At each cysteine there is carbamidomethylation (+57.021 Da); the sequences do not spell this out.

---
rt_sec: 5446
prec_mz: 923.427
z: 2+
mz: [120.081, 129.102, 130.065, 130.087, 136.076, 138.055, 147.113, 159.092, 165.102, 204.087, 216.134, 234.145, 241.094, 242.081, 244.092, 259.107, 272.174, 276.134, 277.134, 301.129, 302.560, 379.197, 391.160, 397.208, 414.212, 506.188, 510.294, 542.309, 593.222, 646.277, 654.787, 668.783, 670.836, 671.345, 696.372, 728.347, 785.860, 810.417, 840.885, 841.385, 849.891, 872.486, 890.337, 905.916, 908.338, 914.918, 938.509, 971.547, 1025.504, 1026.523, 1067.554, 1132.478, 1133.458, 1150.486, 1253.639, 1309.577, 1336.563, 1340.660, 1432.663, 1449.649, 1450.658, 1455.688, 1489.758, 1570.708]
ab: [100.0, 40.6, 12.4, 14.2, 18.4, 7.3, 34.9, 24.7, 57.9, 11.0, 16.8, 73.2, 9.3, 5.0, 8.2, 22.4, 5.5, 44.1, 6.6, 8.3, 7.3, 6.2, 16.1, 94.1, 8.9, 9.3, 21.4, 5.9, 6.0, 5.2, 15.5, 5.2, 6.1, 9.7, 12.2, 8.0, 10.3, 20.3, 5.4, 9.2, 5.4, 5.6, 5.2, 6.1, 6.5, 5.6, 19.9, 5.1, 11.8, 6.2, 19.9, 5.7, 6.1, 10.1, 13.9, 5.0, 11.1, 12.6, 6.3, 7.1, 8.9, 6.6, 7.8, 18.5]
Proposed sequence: FQDDSWEKNWIYSK [near certain]
Molecular formula: C86H116N20O26
Calculated mass: 1844.8370 Da
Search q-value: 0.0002
Protein: Vesicle-fusing ATPase (GEV33_010984, A0A8J6HBT9)
Observed mass: 1844.839 Da
Residues the ladder does not order: none
Ions assigned: F immonium = 120.081, y1-H2O+ = 129.102, y1-NH3+ = 130.087, Y immonium = 136.076, y1+ = 147.113, W immonium = 159.092, y2-H2O+ = 216.134, y2+ = 234.145, int QD = 244.092, b2-NH3+ = 259.107, b2+ = 276.134, int NW = 301.129, y3-H2O+ = 379.197, b3+ = 391.160, y3+ = 397.208, int NWI = 414.212, b4+ = 506.188, y4+ = 510.294, int KNWI = 542.309, b5+ = 593.222, b10++ = 668.783, y10++ = 670.836, y5+ = 696.372, y11++ = 728.347, y12++ = 785.860, y6+ = 810.417, y13-H2O++ = 840.885, y13-NH3++ = 841.385, y13++ = 849.891, b7-H2O+ = 890.337, b7+ = 908.338, prec-NH3++ = 914.918, y7+ = 938.509, y8+ = 1067.554, b9-H2O+ = 1132.478, b9-NH3+ = 1133.458, b9+ = 1150.486, y9+ = 1253.639, b10+ = 1336.563, y10+ = 1340.660, b11+ = 1449.649, b11+ M+1 = 1450.658, y11+ = 1455.688, y12+ = 1570.708

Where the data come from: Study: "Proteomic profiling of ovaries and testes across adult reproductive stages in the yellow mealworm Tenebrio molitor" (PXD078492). The material is from Tenebrio molitor. Sample details: material: ovary; time: 1 days post-eclosion. The peptides come from proteins digested with trypsin. MS instrument: Q Exactive HF | fragmentation: HCD.